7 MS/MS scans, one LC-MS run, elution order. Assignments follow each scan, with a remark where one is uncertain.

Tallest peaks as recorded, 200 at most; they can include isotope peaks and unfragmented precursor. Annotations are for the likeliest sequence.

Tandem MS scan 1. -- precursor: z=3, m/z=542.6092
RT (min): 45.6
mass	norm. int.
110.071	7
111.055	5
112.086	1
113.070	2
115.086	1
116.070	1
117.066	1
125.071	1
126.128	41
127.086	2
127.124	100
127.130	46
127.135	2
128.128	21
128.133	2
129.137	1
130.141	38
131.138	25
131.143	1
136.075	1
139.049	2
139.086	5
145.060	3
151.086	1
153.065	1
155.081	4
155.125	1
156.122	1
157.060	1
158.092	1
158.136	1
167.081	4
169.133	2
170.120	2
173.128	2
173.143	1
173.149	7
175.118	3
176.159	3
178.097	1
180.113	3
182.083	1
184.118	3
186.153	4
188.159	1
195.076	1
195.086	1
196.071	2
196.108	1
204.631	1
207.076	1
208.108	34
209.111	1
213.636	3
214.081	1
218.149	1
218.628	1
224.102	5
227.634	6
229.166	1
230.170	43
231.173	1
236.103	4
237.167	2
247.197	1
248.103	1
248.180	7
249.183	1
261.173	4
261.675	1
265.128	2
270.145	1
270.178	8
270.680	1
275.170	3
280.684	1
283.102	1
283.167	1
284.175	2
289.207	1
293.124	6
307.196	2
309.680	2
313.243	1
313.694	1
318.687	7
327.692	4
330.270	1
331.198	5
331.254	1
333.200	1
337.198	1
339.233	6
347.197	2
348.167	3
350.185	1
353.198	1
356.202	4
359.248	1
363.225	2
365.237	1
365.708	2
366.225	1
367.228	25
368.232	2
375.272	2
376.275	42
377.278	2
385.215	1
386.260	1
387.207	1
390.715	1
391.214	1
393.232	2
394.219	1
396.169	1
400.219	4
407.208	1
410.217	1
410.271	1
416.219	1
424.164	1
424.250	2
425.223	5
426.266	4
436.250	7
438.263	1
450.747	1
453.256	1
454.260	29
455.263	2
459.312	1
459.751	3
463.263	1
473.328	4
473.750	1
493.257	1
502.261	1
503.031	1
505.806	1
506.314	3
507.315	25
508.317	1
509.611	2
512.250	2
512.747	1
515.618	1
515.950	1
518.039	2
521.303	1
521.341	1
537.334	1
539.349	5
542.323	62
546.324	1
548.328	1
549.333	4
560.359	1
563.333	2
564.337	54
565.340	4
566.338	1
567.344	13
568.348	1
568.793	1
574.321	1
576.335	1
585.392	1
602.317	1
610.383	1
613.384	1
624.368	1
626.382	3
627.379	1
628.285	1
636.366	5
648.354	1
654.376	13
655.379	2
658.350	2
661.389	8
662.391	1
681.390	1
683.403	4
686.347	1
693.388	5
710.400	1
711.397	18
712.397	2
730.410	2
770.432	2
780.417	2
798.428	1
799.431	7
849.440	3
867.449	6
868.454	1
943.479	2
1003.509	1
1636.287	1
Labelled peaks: 110.071 -> imm(H), 117.066 -> internal SG-CO, 126.128 -> reporter, 127.086 -> internal PG-CO, 127.124 -> reporter, 127.130 -> reporter, 127.135 -> reporter, 128.128 -> reporter, 128.133 -> reporter, 129.137 -> reporter, 130.141 -> reporter, 131.138 -> reporter, 131.143 -> reporter, 145.060 -> internal SG, 155.081 -> internal PG, 184.118 -> b1^2, 218.628 -> b2-H2O^2, 227.634 -> b2^2, 230.170 -> intact tag, 231.173 -> intact tag+i, 275.170 -> b3-H2O^2, 284.175 -> b3^2, 318.687 -> b4-H2O^2, 327.692 -> b4^2, 331.198 -> y4^2, 339.233 -> a1, 347.197 -> b5-H2O^2, 356.202 -> b5^2, 359.248 -> y1-NH3, 365.708 -> y5-H3PO4^2, 367.228 -> b1, 368.232 -> b1+i, 376.275 -> y1, 377.278 -> y1+i, 390.715 -> b6-H2O^2, 426.266 -> a2, 436.250 -> b2-H2O, 454.260 -> b2, 455.263 -> b2+i, 507.315 -> y2, 508.317 -> y2+i, 539.349 -> a3, 546.324 -> y3-H2O, 549.333 -> b3-H2O, 564.337 -> y3, 565.340 -> y3+i, 566.338 -> y3+2i, 567.344 -> b3, 568.348 -> b3+i, 626.382 -> a4, 636.366 -> b4-H2O, 654.376 -> b4, 655.379 -> b4+i, 661.389 -> y4, 662.391 -> y4+i, 683.403 -> a5, 693.388 -> b5-H2O, 711.397 -> b5, 712.397 -> b5+i, 730.410 -> y5-H3PO4, 770.432 -> a6, 780.417 -> b6-H2O, 798.428 -> b6, 867.449 -> b7-H3PO4, 868.454 -> b7-H3PO4+i
Peptide matches:
1. [+229.1629]-HSLSGSS[+79.9663]PGMK[+229.1629], probability 0.98
Formula: C60[13C]8H115N16[15N]2O23PS | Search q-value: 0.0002

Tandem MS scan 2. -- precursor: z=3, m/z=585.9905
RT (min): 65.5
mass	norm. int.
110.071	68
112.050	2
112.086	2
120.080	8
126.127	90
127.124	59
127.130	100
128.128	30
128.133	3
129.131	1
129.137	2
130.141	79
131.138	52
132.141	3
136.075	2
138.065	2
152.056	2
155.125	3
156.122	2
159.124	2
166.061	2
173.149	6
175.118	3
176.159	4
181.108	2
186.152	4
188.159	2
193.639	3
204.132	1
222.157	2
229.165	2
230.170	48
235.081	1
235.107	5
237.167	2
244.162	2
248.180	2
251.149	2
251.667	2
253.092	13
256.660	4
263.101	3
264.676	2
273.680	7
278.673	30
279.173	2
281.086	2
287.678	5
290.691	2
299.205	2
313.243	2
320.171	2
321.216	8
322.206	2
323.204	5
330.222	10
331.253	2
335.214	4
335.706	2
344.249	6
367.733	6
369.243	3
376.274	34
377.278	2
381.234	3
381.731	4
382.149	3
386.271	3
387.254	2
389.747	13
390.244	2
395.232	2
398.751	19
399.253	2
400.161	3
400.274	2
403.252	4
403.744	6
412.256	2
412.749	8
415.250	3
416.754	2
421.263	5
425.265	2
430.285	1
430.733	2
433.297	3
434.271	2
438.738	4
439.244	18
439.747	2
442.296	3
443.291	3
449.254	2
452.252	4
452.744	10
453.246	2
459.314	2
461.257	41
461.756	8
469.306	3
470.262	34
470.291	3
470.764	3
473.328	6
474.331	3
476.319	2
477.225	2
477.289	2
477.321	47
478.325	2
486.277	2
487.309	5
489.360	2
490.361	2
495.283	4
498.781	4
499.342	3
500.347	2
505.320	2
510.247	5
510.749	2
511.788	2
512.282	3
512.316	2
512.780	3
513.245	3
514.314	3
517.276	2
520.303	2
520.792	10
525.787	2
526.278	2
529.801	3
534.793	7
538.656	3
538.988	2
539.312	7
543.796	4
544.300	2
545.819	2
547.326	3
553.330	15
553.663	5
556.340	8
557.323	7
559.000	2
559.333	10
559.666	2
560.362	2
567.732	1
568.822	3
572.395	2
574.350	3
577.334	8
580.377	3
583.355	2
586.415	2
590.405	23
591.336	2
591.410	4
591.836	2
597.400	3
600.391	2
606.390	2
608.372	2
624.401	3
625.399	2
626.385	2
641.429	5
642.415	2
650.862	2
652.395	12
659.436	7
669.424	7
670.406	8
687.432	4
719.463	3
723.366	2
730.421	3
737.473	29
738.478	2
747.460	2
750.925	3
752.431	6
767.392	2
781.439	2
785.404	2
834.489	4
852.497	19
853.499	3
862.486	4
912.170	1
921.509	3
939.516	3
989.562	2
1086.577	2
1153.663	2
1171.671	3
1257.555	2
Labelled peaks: 110.071 -> imm(H), 112.086 -> imm(R-NH3), 120.080 -> imm(F), 126.127 -> reporter, 127.124 -> reporter, 127.130 -> reporter, 128.128 -> reporter, 128.133 -> reporter, 129.131 -> reporter, 129.137 -> reporter, 130.141 -> reporter, 131.138 -> reporter, 132.141 -> reporter+i, 193.639 -> b1^2, 230.170 -> intact tag, 235.107 -> internal DF-CO, 244.162 -> b2^2, 251.149 -> internal IH, 253.092 -> internal HD, 263.101 -> internal DF, 278.673 -> b3-H3PO4^2, 279.173 -> b3-H3PO4^2+i, 281.086 -> internal S[+79.9663]I, 335.214 -> b4-H3PO4^2, 369.243 -> y4^2, 376.274 -> y1, 377.278 -> y1+i, 386.271 -> b1, 400.161 -> internal HDF, 403.744 -> b5-H3PO4^2, 459.314 -> y2-H2O, 461.257 -> b6-H3PO4^2, 461.756 -> b6-H3PO4^2+i, 469.306 -> b2-H2O, 470.291 -> b2-NH3, 477.321 -> y2, 478.325 -> y2+i, 486.277 -> y6-H2O^2, 495.283 -> y6^2, 510.247 -> b6^2, 510.749 -> b6^2+i, 513.245 -> internal IHDF, 534.793 -> b7-H3PO4^2, 553.330 -> precursor-H3PO4^3, 553.663 -> precursor-H3PO4^3+i, 556.340 -> b3-H3PO4, 572.395 -> y3-H2O, 590.405 -> y3, 591.336 -> b8-H3PO4^2, 591.410 -> y3+i, 591.836 -> b8-H3PO4^2+i, 669.424 -> b4-H3PO4, 719.463 -> y4-H2O, 737.473 -> y4, 738.478 -> y4+i, 767.392 -> b4, 834.489 -> y5-H2O, 852.497 -> y5, 853.499 -> y5+i, 921.509 -> b6-H3PO4, 989.562 -> y6, 1171.671 -> y8-H3PO4
Peptide matches:
1. [+229.1629]-RTS[+79.9663]IHDFLTK[+229.1629], probability 0.98
Formula: C70[13C]8H129N18[15N]2O23P | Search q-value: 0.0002

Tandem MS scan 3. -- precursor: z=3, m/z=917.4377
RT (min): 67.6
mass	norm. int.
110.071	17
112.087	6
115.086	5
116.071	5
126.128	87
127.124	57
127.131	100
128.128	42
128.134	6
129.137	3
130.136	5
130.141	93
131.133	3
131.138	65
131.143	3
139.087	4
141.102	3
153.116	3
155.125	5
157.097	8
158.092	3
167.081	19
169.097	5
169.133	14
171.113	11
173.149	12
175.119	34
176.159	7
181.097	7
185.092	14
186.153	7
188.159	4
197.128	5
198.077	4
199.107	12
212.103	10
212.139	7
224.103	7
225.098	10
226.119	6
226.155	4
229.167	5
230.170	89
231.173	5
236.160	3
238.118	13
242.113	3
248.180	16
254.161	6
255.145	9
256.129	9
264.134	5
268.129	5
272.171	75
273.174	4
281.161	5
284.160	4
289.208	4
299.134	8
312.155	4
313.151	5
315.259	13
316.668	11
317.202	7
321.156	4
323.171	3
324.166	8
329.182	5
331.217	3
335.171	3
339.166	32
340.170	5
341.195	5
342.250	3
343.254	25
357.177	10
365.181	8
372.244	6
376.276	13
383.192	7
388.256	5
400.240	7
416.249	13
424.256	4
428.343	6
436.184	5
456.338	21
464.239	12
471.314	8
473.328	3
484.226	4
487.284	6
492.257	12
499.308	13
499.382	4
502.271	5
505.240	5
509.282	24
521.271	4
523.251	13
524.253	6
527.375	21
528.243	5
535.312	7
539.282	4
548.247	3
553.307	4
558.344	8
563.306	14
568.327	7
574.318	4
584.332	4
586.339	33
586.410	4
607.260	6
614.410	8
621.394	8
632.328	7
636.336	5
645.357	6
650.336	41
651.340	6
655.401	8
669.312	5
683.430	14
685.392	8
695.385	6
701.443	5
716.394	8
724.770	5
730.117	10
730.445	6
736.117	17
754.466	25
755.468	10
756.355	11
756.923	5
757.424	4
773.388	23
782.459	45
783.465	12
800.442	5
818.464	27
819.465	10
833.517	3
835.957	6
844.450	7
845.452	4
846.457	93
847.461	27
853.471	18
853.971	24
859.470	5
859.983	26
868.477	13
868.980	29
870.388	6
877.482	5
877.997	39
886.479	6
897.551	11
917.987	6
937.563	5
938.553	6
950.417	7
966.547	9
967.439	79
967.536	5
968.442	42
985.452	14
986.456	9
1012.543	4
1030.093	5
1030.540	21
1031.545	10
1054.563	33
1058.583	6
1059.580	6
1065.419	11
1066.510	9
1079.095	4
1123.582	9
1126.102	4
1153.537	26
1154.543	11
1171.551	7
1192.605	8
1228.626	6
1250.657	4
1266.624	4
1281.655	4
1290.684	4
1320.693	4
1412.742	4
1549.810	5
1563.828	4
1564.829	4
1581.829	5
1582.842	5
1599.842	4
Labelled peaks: 112.087 -> imm(R-NH3), 126.128 -> reporter, 127.124 -> reporter, 127.131 -> reporter, 128.128 -> reporter, 128.134 -> reporter, 129.137 -> reporter, 130.136 -> reporter, 130.141 -> reporter, 131.133 -> reporter, 131.138 -> reporter, 131.143 -> reporter, 158.092 -> y1-NH3, 175.119 -> y1, 230.170 -> intact tag, 231.173 -> intact tag+i, 238.118 -> internal PTG-H2O, 254.161 -> y2-H2O, 255.145 -> y2-NH3, 256.129 -> internal PTG, 272.171 -> y2, 273.174 -> y2+i, 284.160 -> internal VSP, 289.208 -> a1, 299.134 -> internal PNS, 317.202 -> b1, 341.195 -> y3-H3PO4, 357.177 -> internal PTGT, 383.192 -> internal PSPT, 400.240 -> b2-CH4SO, 464.239 -> b2, 484.226 -> y9-H3PO4^2, 499.308 -> b3-CH4SO, 509.282 -> y5-H3PO4, 535.312 -> a3, 563.306 -> b3, 586.339 -> b4-CH4SO, 607.260 -> y5, 632.328 -> b4-H2O, 650.336 -> b4, 651.340 -> b4+i, 669.312 -> y6-H3PO4, 782.459 -> b6-CH4SO, 783.465 -> b6-CH4SO+i, 818.464 -> a6, 819.465 -> a6+i, 846.457 -> b6, 847.461 -> b6+i, 870.388 -> y8-H3PO4, 966.547 -> b8-CH4SO, 967.439 -> y9-H3PO4, 968.442 -> y9-H3PO4+i, 1030.540 -> b8, 1031.545 -> b8+i, 1065.419 -> y9, 1066.510 -> y10-H3PO4, 1153.537 -> y11-H3PO4, 1154.543 -> y11-H3PO4+i, 1266.624 -> y12-H3PO4
Peptide matches:
1. [+229.1629]-SM[+15.9949]VSPVPSPTGTISVPNSC[+57.0215]PAS[+79.9663]PR, probability 0.98
Formula: C110[13C]4H190N30[15N]O41PS2

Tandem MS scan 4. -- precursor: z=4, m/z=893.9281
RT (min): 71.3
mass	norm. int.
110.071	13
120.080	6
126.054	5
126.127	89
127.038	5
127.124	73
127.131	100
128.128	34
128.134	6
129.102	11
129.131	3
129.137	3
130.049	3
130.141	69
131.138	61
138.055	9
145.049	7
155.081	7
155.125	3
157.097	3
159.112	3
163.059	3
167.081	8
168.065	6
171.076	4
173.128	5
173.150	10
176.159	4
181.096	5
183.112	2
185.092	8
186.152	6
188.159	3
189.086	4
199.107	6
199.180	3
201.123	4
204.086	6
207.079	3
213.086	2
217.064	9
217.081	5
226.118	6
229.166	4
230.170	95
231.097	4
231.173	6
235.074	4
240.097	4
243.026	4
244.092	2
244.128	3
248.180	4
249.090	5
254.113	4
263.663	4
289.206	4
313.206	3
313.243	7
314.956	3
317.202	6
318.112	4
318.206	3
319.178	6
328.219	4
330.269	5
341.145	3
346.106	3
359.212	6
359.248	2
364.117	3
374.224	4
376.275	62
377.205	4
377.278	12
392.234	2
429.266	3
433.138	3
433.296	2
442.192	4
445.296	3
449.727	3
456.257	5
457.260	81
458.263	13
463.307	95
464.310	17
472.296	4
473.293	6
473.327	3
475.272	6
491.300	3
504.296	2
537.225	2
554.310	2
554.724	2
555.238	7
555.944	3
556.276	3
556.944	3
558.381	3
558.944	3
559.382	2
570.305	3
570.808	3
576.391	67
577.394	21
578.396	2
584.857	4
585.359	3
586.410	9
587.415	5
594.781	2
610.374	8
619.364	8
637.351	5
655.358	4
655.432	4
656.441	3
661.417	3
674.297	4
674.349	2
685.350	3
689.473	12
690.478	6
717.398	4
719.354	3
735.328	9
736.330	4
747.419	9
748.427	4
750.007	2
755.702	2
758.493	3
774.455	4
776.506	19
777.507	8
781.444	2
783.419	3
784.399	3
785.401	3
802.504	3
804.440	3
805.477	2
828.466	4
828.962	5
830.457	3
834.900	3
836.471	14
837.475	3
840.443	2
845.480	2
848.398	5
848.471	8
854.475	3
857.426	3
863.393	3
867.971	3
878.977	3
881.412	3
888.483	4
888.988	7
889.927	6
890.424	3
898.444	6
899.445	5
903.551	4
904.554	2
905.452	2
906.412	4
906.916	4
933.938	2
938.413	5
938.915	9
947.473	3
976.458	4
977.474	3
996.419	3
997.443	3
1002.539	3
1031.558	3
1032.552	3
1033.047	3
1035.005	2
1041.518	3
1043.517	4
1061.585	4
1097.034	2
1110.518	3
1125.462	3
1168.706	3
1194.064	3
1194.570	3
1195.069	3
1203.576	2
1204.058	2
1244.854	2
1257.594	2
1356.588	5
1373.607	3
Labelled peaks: 126.127 -> reporter, 127.124 -> reporter, 127.131 -> reporter, 128.128 -> reporter, 128.134 -> reporter, 129.131 -> reporter, 129.137 -> reporter, 130.141 -> reporter, 131.138 -> reporter, 171.076 -> internal TS-H2O, 173.128 -> internal SL-CO, 181.096 -> internal PT-H2O, 183.112 -> internal SL-H2O, 189.086 -> internal TS, 199.107 -> internal PT, 201.123 -> internal SL, 207.079 -> internal M[+15.9949]S-CO, 217.064 -> internal M[+15.9949]S-H2O, 217.081 -> internal DT, 230.170 -> intact tag, 231.173 -> intact tag+i, 235.074 -> internal M[+15.9949]S, 244.092 -> internal QD, 249.090 -> internal TM[+15.9949], 289.206 -> a1, 317.202 -> b1, 346.106 -> internal DTM[+15.9949]-H2O, 359.248 -> y1-NH3, 364.117 -> internal DTM[+15.9949], 374.224 -> b2, 376.275 -> y1, 377.278 -> y1+i, 442.192 -> internal PTQD, 445.296 -> y2-H2O, 457.260 -> b3-H3PO4, 458.263 -> b3-H3PO4+i, 463.307 -> y2, 464.310 -> y2+i, 473.293 -> internal DK[+229.1629], 537.225 -> b3-H2O, 554.310 -> b4-H3PO4, 555.238 -> b3, 558.381 -> y3-H2O, 559.382 -> y3-H2O+i, 570.305 -> y8^2, 570.808 -> y8^2+i, 576.391 -> y3, 577.394 -> y3+i, 578.396 -> y3+2i, 655.358 -> b5-H3PO4, 689.473 -> y4, 690.478 -> y4+i, 735.328 -> b5-H2O, 736.330 -> b5-H2O+i, 758.493 -> y5-H2O, 776.506 -> y5, 777.507 -> y5+i, 783.419 -> b6-H3PO4, 840.443 -> y14-H2O^2, 898.444 -> b7-H3PO4, 899.445 -> b7-H3PO4+i, 938.413 -> b12^2, 938.915 -> b12^2+i, 996.419 -> b7, 1125.462 -> b8
Peptide matches:
1. [+229.1629]-SGT[+79.9663]PTQDEM[+15.9949]MDK[+229.1629]PTSSSVDTM[+15.9949]SLLSK[+229.1629], probability 0.45
2. [+229.1629]-SGT[+79.9663]PTQDEMM[+15.9949]DK[+229.1629]PTSSSVDTM[+15.9949]SLLSK[+229.1629], probability 0.40

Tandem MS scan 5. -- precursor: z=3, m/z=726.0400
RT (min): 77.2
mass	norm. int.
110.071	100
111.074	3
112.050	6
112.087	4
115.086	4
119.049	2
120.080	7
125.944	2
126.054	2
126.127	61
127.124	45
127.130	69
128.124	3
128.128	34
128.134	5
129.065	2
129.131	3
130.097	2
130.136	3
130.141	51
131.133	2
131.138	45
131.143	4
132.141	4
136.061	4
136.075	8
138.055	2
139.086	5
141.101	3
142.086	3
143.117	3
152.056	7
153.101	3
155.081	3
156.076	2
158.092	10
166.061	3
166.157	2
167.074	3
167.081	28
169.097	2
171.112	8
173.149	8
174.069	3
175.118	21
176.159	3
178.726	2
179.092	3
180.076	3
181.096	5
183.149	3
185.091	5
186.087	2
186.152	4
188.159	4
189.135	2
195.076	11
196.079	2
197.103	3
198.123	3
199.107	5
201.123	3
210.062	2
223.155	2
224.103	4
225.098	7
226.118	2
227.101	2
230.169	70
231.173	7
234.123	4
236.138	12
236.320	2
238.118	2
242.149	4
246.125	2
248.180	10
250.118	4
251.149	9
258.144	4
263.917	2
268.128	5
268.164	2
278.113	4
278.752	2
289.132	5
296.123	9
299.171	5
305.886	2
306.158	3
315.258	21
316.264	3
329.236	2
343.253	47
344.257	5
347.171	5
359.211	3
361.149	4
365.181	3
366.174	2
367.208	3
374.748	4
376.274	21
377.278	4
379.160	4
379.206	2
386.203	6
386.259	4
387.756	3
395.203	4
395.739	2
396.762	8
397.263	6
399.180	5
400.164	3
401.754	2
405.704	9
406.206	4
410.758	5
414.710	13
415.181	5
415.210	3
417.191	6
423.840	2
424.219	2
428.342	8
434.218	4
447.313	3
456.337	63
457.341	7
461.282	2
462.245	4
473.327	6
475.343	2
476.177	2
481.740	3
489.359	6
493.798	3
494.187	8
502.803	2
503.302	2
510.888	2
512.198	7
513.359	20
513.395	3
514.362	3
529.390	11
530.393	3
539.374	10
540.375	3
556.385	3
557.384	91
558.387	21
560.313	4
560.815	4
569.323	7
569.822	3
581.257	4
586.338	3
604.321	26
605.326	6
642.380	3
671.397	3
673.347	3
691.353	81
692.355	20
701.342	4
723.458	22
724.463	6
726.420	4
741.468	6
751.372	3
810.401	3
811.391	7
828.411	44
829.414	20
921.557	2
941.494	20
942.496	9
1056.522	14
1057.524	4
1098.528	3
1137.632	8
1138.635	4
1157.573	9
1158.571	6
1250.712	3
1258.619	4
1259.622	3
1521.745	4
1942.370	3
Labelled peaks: 110.071 -> imm(H), 111.074 -> imm(H)+i, 112.087 -> imm(R-NH3), 126.127 -> reporter, 127.124 -> reporter, 127.130 -> reporter, 128.124 -> reporter, 128.128 -> reporter, 128.134 -> reporter, 129.131 -> reporter, 130.136 -> reporter, 130.141 -> reporter, 131.133 -> reporter, 131.138 -> reporter, 131.143 -> reporter, 132.141 -> reporter+i, 143.117 -> internal GL-CO, 158.092 -> y1-NH3, 171.112 -> internal GL, 175.118 -> y1, 181.096 -> internal TP-H2O, 197.103 -> internal HS-CO, 199.107 -> internal TP, 223.155 -> internal LH-CO, 225.098 -> internal HS, 230.169 -> intact tag, 231.173 -> intact tag+i, 242.149 -> internal LQ, 251.149 -> internal LH, 258.144 -> internal SGL, 289.132 -> y2-NH3, 299.171 -> internal GLQ, 306.158 -> y2, 315.258 -> a1, 316.264 -> a1+i, 343.253 -> b1, 344.257 -> b1+i, 366.174 -> internal DLH, 386.203 -> internal SGLQ, 395.203 -> internal LHSG, 405.704 -> y7-H2O^2, 406.206 -> y7-H2O^2+i, 414.710 -> y7^2, 415.181 -> internal PTTD, 415.210 -> y7^2+i, 417.191 -> y3-NH3, 428.342 -> a2, 434.218 -> y3, 456.337 -> b2, 457.341 -> b2+i, 462.245 -> y8-H2O^2, 529.390 -> a3, 530.393 -> a3+i, 539.374 -> b3-H2O, 540.375 -> b3-H2O+i, 557.384 -> b3, 558.387 -> b3+i, 604.321 -> y5, 605.326 -> y5+i, 673.347 -> y6-H2O, 691.353 -> y6, 692.355 -> y6+i, 723.458 -> b5-H3PO4, 724.463 -> b5-H3PO4+i, 810.401 -> y7-H2O, 811.391 -> y7-NH3, 828.411 -> y7, 829.414 -> y7+i, 921.557 -> b7-H3PO4, 941.494 -> y8, 942.496 -> y8+i, 1056.522 -> y9, 1057.524 -> y9+i, 1137.632 -> b9-H3PO4, 1138.635 -> b9-H3PO4+i, 1157.573 -> y10, 1158.571 -> y10+i, 1250.712 -> b10-H3PO4, 1258.619 -> y11, 1259.622 -> y11+i, 1521.745 -> y14-H3PO4
Peptide matches:
1. [+229.1629]-LLTPS[+79.9663]PTTDLHSGLQMR, probability 0.90
2. [+229.1629]-LLTPSPT[+79.9663]TDLHSGLQMR, probability 0.10
Formula: C88[13C]4H156N24[15N]O31PS | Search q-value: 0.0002

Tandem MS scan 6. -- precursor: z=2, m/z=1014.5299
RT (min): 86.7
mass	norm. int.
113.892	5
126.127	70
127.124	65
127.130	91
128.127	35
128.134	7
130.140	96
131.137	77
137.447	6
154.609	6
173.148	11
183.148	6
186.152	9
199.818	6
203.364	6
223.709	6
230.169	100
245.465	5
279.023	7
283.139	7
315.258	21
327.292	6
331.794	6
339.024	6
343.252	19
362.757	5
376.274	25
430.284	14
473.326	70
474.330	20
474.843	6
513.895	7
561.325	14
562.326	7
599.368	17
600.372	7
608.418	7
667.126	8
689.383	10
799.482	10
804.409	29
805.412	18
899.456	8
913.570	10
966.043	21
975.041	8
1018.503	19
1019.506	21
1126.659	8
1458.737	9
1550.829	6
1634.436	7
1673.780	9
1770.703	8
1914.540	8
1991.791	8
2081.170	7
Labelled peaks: 126.127 -> reporter, 127.124 -> reporter, 127.130 -> reporter, 128.127 -> reporter, 128.134 -> reporter, 130.140 -> reporter, 131.137 -> reporter, 230.169 -> intact tag, 315.258 -> a1, 343.252 -> b1, 376.274 -> y1, 430.284 -> b2, 473.326 -> y2, 474.330 -> y2+i, 561.325 -> b3, 562.326 -> b3+i, 599.368 -> y4-H3PO4, 600.372 -> y4-H3PO4+i, 689.383 -> b4, 799.482 -> y6-H3PO4, 804.409 -> b5, 805.412 -> b5+i, 1018.503 -> b7, 1019.506 -> b7+i, 1126.659 -> y9-H3PO4
Peptide matches:
1. [+229.1629]-ISMQDVDLSLGS[+79.9663]PK[+229.1629], probability 0.95
Formula: C79[13C]8H149N18[15N]2O30PS

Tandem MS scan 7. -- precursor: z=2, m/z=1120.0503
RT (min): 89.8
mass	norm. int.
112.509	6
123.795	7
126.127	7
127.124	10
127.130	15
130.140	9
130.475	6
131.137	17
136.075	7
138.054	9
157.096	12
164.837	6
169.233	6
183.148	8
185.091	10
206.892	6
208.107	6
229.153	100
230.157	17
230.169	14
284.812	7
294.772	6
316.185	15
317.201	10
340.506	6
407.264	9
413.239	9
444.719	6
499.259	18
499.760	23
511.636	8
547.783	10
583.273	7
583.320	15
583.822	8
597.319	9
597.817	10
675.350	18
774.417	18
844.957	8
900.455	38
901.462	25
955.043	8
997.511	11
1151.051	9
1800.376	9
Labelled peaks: 126.127 -> reporter, 127.124 -> reporter, 127.130 -> reporter, 130.140 -> reporter, 131.137 -> reporter, 136.075 -> imm(Y), 157.096 -> internal VG, 185.091 -> internal PS, 229.153 -> y2, 230.157 -> y2+i, 230.169 -> intact tag, 316.185 -> y3, 317.201 -> b1, 407.264 -> internal PPVL, 413.239 -> y4, 675.350 -> b5, 774.417 -> b6, 900.455 -> b8-H3PO4, 901.462 -> b8-H3PO4+i, 997.511 -> b9-H3PO4
Peptide matches:
1. [+229.1629]-SPSSSVGS[+79.9663]PPVLYMQPSPL, probability 0.90
Formula: C94[13C]4H157N21[15N]O33PS | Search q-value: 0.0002

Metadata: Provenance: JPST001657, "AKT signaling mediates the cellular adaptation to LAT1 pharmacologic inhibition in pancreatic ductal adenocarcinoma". Material from Homo sapiens was analysed. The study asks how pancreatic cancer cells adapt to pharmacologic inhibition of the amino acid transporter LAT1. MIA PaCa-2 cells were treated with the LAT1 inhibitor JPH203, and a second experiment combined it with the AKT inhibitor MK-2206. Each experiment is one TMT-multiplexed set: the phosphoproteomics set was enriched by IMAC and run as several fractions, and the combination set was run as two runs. Digest: trypsin. Acquired on Q Exactive.